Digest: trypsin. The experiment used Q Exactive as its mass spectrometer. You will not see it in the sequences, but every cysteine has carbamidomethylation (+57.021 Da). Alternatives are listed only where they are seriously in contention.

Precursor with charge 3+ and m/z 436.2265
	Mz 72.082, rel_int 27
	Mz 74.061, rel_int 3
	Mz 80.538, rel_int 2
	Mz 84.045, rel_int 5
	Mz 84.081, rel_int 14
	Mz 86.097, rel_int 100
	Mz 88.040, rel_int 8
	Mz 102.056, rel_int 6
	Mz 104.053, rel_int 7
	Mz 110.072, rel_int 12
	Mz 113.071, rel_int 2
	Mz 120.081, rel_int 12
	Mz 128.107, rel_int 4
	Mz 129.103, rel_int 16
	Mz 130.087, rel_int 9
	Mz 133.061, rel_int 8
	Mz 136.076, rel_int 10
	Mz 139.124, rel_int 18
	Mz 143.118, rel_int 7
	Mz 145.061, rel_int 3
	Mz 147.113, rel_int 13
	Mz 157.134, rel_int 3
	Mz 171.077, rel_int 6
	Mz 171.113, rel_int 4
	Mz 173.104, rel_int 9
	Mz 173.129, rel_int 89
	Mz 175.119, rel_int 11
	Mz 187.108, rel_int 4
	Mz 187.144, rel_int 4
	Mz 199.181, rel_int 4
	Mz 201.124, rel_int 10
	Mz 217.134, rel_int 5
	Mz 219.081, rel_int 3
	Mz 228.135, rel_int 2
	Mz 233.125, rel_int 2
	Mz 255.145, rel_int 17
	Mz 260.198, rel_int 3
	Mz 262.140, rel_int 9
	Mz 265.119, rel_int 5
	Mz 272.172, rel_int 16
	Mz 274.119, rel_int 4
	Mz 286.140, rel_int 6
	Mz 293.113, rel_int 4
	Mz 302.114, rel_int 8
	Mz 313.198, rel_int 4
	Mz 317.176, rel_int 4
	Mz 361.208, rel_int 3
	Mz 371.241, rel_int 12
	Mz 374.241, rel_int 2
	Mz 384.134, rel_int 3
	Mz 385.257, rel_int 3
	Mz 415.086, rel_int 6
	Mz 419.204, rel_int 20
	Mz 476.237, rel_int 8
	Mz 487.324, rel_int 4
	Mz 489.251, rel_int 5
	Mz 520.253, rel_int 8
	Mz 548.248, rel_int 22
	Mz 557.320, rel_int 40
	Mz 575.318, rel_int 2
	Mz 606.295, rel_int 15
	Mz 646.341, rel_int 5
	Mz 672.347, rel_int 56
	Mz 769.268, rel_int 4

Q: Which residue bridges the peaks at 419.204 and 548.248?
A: Observed difference: 129.044. Matching residue: glutamate (E). Residue mass: 129.043.

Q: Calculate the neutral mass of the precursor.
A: 1305.658 Da [(m/z − 1.00728) × 3].

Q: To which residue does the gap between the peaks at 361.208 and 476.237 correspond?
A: The spacing of 115.029 matches aspartate (D), whose residue mass is 115.027.

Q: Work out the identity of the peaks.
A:
immonium V: 72.08
y1^2: 74.06
immonium E-H2O: 84.05
immonium K-NH3: 84.08
immonium L/I: 86.10
immonium D: 88.04
immonium E: 102.06
immonium F: 120.08
y1-H2O: 129.10
y1-NH3: 130.09
y1: 147.11
y2: 262.14
internal GLD: 286.14
y3: 361.21
b3: 419.20
y4: 476.24
a4: 520.25
b4: 548.25
y6: 646.34

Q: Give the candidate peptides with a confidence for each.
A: RFDELGLDVDK (0.99)

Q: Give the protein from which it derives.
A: Chain length determinant protein (TPHV1_60117, A0A0B7GWS1, Treponema phagedenis), residues 181 to 191; it is shared, with other genes numbering 1.

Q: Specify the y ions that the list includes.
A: y1, y2, y3, y4 and y6.